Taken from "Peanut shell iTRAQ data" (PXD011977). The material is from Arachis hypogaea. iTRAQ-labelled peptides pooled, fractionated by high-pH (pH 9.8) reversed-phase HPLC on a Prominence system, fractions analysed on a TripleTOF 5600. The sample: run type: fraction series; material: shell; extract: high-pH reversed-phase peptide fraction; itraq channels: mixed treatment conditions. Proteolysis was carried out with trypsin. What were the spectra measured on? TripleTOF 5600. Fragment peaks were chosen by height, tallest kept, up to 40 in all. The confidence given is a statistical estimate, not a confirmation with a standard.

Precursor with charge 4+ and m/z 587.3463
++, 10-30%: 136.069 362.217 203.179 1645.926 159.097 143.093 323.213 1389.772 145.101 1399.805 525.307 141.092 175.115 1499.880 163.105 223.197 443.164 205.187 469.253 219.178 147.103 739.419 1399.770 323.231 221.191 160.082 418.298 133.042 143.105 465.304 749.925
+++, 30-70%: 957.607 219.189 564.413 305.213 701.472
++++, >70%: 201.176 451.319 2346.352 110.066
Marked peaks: tag ion at 305.213, y1 at 451.319, b2 at 525.307, y2 at 564.413, y3 at 701.472, b8 2+ at 749.925, b3 at 957.607, y9 at 1389.772, b7 at 1399.770, b9 at 1645.926
Likeliest peptide: (+304.21)-GYK(+304.21)PGC(+57.02)QVFHLK(+304.21)
Match probability: 0.99
Alternative assignments: none
Calculated monoisotopic mass: 2345.3446 Da
Matched intensity: 32%
Bonds covered: 7 of 11
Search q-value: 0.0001
Protein's organism: Arachis hypogaea